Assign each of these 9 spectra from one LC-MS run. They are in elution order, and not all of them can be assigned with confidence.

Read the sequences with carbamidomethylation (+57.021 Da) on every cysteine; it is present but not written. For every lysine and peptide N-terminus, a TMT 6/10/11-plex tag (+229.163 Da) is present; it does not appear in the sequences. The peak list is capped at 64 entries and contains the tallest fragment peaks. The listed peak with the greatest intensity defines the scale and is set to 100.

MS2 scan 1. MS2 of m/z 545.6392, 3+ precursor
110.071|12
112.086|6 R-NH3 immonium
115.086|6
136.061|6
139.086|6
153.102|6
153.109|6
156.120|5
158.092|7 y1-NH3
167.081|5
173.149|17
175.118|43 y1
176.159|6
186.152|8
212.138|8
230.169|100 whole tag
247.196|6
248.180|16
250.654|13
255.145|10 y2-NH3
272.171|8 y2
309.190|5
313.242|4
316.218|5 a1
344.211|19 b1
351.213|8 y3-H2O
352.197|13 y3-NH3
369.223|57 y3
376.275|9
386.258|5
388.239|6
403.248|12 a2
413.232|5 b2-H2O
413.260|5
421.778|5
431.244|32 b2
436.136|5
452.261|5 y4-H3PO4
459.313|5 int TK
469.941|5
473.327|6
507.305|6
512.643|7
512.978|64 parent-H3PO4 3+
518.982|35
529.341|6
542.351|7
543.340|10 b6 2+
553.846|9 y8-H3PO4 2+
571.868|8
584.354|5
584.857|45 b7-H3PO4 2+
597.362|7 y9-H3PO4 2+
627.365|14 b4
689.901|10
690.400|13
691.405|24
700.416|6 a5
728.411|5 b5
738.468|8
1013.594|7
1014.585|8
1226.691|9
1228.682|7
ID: NSPVTKT(+79.97)PPR
Assignment confidence: 99%
Alternatives: none in contention
Formula: C63[13C]8H122N17[15N]2O22P
Theoretical neutral mass: 1633.8959 Da
Share of listed intensity explained: 59%
Bond coverage: 8 of 9
From protein: Eukaryotic translation initiation factor 4E-binding protein 1 (EIF4EBP1, Q13541)

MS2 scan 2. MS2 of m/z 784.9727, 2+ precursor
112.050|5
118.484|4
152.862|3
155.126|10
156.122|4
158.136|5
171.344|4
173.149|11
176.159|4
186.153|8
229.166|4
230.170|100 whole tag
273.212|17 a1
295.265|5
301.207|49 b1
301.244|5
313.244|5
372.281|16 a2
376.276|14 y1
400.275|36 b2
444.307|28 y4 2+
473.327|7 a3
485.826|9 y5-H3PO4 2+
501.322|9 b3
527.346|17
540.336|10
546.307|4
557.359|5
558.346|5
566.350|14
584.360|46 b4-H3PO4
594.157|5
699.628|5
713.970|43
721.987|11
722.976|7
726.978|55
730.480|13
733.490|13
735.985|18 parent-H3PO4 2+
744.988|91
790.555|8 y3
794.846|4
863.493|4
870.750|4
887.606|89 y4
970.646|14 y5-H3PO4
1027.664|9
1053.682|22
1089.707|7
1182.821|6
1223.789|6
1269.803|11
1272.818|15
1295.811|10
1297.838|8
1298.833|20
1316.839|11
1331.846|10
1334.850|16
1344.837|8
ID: AVTT(+79.97)PGKK
Assignment confidence: 99%
Alternatives: none in contention
Formula: C59[13C]12H125N13[15N]3O20P
Theoretical neutral mass: 1567.9307 Da
Share of listed intensity explained: 46%
Bond coverage: 6 of 7
From protein: Nucleolin (NCL, P19338)

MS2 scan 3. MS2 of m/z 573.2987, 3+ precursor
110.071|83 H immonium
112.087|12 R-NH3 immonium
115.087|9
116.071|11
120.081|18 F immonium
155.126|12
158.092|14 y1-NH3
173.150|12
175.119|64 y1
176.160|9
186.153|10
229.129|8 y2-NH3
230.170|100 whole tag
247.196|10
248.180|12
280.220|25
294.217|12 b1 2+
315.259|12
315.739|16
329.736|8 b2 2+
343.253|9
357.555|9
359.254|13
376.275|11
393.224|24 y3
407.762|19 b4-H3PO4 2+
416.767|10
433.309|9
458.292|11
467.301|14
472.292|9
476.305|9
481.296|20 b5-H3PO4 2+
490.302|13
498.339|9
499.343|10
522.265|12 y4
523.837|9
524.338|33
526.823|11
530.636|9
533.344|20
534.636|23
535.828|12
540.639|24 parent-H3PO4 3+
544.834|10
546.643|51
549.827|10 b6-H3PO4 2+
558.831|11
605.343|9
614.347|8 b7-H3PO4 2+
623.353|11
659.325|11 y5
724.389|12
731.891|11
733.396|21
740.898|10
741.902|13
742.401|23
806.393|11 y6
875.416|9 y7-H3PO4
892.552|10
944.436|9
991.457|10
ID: KASS(+79.97)FHEFAR
Assignment confidence: 95%
Alternatives: none in contention
Formula: C69[13C]8H119N18[15N]2O22P
Theoretical neutral mass: 1716.8755 Da
Share of listed intensity explained: 44%
Bond coverage: 7 of 9
From protein: TBC1 domain family member 22B (TBC1D22B, Q9NU19)

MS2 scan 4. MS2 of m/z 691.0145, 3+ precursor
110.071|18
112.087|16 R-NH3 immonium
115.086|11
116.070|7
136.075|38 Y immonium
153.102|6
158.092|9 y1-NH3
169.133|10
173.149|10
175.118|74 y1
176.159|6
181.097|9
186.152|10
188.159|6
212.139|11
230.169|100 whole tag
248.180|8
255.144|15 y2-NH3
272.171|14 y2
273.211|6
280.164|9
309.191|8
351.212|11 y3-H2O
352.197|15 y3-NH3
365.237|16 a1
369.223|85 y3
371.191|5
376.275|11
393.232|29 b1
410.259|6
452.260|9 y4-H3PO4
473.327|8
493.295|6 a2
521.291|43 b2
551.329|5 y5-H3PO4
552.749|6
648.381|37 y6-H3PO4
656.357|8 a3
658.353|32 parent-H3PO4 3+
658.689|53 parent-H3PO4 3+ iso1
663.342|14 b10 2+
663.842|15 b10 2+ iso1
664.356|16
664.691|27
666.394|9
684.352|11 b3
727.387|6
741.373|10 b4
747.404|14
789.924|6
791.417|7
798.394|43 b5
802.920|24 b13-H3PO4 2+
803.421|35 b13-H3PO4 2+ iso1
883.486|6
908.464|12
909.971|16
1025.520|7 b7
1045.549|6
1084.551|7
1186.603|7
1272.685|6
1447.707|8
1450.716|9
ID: YQYGGLNSGRPVT(+79.97)PPR
Assignment confidence: 99%
Alternatives: none in contention
Formula: C86[13C]4H141N25[15N]O28P
Theoretical neutral mass: 2070.0251 Da
Share of listed intensity explained: 70%
Bond coverage: 10 of 15
From protein: Serine/threonine-protein phosphatase PP1-beta catalytic subunit (PPP1CB, P62140)

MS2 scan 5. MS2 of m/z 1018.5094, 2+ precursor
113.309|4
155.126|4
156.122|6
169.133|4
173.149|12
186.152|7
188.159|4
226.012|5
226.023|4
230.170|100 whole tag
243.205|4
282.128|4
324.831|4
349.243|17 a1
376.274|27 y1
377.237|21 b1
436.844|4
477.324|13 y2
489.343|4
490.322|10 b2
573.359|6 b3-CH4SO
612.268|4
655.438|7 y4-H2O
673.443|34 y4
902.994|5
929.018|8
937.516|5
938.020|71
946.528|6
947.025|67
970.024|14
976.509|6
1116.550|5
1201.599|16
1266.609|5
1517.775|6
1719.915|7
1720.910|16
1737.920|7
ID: FLM(+15.99)ECRNS(+79.97)PVTK
Assignment confidence: 90%
Alternatives: none in contention
Formula: C79[13C]8H145N20[15N]2O27PS2
Theoretical neutral mass: 2035.0038 Da
Share of listed intensity explained: 42%
Bond coverage: 5 of 11
From protein: Eukaryotic translation initiation factor 4E-binding protein 1 (EIF4EBP1, Q13541)

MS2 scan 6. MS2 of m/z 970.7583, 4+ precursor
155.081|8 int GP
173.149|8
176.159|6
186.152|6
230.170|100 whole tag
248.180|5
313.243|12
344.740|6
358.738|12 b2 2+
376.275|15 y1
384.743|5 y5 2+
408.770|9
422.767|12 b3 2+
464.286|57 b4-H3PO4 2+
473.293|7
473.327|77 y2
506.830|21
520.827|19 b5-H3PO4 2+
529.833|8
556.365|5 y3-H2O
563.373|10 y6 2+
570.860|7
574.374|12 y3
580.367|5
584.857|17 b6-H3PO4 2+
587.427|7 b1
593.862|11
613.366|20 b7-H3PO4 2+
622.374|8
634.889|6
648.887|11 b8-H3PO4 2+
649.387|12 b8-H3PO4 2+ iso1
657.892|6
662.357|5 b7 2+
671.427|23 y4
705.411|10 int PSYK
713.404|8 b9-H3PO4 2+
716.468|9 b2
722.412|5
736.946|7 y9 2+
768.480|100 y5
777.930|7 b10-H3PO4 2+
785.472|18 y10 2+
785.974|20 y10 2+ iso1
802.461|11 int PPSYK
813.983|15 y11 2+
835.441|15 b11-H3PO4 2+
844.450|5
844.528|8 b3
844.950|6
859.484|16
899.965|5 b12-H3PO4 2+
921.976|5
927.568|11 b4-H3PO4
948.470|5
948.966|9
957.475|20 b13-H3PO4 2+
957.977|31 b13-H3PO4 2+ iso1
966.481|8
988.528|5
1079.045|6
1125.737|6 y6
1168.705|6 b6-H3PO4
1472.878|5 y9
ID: KEQT(+79.97)LQGAEEDEDLEGPPSYKPPTPK
Assignment confidence: 99%
Alternatives: none in contention
Formula: C157[13C]16H276N35[15N]4O58P
Theoretical neutral mass: 3879.0002 Da
Share of listed intensity explained: 78%
Bond coverage: 13 of 25
From protein: Nectin-2 (NECTIN2, Q92692)

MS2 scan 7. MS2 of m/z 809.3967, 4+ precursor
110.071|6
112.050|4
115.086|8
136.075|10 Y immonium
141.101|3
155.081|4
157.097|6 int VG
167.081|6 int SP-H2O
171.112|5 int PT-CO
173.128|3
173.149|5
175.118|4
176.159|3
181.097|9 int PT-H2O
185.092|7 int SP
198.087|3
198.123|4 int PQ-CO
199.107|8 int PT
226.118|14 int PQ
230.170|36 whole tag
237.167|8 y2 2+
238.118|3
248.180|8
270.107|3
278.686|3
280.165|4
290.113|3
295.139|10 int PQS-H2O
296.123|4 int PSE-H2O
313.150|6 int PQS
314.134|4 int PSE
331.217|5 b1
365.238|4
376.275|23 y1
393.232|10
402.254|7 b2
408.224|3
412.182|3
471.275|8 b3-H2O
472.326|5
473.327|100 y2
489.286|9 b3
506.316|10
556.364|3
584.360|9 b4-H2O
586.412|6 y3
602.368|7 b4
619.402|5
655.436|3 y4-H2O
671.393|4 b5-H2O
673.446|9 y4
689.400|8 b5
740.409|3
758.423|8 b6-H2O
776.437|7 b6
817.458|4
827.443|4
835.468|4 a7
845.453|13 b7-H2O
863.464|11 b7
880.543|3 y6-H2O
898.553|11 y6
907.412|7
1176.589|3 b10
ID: TASISSSPSEGT(+79.97)PTVGSYGCTPQSLPK
Assignment confidence: 40%
Alternatives: TASISSSPSEGTPTVGSYGCT(+79.97)PQSLPK, probability 35%; TASISSSPSEGTPTVGS(+79.97)YGCTPQSLPK, probability 10%; TASISSSPSEGTPT(+79.97)VGSYGCTPQSLPK, probability 5%
The site of the modification is ambiguous.
From protein: La-related protein 1 (LARP1, Q6PKG0)

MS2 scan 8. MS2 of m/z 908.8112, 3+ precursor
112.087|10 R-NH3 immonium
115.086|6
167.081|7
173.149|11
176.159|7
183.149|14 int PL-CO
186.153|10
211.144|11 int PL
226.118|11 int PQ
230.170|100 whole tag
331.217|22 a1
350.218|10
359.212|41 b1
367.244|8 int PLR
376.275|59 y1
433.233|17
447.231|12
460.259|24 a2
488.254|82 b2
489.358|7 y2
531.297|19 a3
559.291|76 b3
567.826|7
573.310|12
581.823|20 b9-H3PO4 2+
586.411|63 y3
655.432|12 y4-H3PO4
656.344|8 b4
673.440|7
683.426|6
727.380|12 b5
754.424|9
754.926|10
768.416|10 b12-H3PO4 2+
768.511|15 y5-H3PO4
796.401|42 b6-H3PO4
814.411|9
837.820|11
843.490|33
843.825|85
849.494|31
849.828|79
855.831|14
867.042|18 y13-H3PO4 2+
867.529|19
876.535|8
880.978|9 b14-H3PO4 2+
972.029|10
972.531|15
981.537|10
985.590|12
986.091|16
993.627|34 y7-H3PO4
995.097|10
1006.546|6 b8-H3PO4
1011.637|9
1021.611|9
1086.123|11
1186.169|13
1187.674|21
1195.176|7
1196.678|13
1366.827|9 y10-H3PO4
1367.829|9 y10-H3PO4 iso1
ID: EEAPAS(+79.97)PLRPLYPQIS(+79.97)PLK
Assignment confidence: 99%
Alternatives: none in contention
Formula: C113[13C]8H198N26[15N]2O38P2
Theoretical neutral mass: 2723.4106 Da
Share of listed intensity explained: 56%
Bond coverage: 8 of 18
From protein: Forkhead box protein K1 (FOXK1, P85037)

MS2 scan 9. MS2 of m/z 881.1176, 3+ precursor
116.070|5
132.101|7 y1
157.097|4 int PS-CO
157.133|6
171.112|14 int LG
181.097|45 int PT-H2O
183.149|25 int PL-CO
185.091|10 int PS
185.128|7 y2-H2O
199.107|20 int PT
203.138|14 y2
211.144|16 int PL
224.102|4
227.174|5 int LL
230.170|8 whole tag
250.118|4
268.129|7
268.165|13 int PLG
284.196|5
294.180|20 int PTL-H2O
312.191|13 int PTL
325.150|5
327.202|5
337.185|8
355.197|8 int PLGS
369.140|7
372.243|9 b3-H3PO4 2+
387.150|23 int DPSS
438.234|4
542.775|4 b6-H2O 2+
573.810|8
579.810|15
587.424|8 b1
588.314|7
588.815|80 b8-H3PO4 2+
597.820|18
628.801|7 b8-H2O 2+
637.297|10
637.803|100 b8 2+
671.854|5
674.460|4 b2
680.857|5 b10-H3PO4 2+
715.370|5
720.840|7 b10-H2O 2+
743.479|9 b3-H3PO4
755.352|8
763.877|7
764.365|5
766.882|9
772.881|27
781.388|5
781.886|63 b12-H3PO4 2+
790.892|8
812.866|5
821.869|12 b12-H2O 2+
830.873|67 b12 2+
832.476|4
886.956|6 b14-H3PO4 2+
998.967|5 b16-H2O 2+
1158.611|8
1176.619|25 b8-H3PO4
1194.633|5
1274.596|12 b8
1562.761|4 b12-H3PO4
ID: KSS(+79.97)SSSGDPSSDPLGSPTLLAL
Assignment confidence: 65%
Alternatives: KSSSSS(+79.97)GDPSSDPLGSPTLLAL, probability 5%; KSSSS(+79.97)SGDPSSDPLGSPTLLAL, probability 5%; KSSS(+79.97)SSGDPSSDPLGSPTLLAL, probability 5%
The site of the modification is ambiguous.
From protein: Fos-related antigen 1 (FOSL1, P15407)

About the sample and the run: This sample is of Homo sapiens origin. The proteins were cleaved with trypsin. MS/MS acquired on Q Exactive.